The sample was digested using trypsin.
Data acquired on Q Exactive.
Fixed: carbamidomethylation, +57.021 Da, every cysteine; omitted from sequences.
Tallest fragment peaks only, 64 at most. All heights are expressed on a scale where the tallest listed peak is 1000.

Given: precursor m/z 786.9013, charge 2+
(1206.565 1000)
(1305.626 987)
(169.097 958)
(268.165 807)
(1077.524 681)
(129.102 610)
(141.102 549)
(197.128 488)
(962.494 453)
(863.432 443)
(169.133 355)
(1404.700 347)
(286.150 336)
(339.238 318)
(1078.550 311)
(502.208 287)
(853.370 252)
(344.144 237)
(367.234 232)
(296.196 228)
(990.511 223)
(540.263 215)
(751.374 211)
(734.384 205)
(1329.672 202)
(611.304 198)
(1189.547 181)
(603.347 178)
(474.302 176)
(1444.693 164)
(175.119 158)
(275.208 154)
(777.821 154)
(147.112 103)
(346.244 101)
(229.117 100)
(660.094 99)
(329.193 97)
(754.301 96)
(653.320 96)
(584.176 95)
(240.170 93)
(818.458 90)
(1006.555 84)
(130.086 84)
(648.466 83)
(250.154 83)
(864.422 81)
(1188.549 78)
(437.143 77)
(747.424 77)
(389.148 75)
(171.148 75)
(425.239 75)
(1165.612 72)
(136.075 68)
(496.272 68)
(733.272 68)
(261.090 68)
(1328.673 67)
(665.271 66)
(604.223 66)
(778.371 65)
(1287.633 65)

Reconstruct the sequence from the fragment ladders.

Precursor m/z = 786.9013, charge = 2+, neutral mass = 1571.788 Da.

We read the y series from the C-terminus, starting from water plus a proton (19.018):
y1 147.112: +128.094 = K
y2 275.208: +128.096 = K
y3 346.244: +71.036 = A
y4 474.302: +128.058 = Q
y5 603.347: +129.045 = E
y6 734.384: +131.037 = M
y7 863.432: +129.048 = E
y8 962.494: +99.062 = V
y9 1077.524: +115.030 = D
y10 1206.565: +129.041 = E
y11 1305.626: +99.061 = V
y12 1404.700: +99.074 = V
Gap from the last y ion to MH+: 168.10 = a gap that could be A + P

Here is the b series, read from the N-terminus and starting from a proton (1.007):
b2 169.097: +168.090 = a gap that could be A + P
b3 268.165: +99.068 = V
b4 367.234: +99.069 = V
b5 496.272: +129.038 = E
b6 611.304: +115.032 = D

Together the steps give [168.090]VVEDVEMEQAKK, with each open stretch written as its mass.

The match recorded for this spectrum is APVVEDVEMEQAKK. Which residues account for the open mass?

168.090: AP, 168.090 by calculation
Its calculated mass is 1571.787 Da, and the precursor gives 1571.788.

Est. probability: 0.99
Ion assignments: {"y1-H2O": 129.102, "y1-NH3": 130.086, "a2": 141.102, "y1": 147.112, "b2": 169.097, "PV-CO internal": 169.133, "PV internal": 197.128, "VE internal": 229.117, "a3": 240.170, "b3-H2O": 250.154, "EM internal": 261.090, "b3": 268.165, "y2": 275.208, "PVV internal": 296.196, "a4": 339.238, "VED internal": 344.144, "y3": 346.244, "b4": 367.234, "MEQ internal": 389.148, "PVVE internal": 425.239, "y4": 474.302, "b5": 496.272, "PVVED internal": 540.263, "y5": 603.347, "b6": 611.304, "y11 2+": 653.320, "y6": 734.384, "y13 2+": 751.374, "y7": 863.432, "y8": 962.494, "y9": 1077.524, "y10-H2O": 1188.549, "y10-NH3": 1189.547, "y10": 1206.565, "y11-H2O": 1287.633, "y11": 1305.626, "y12": 1404.700}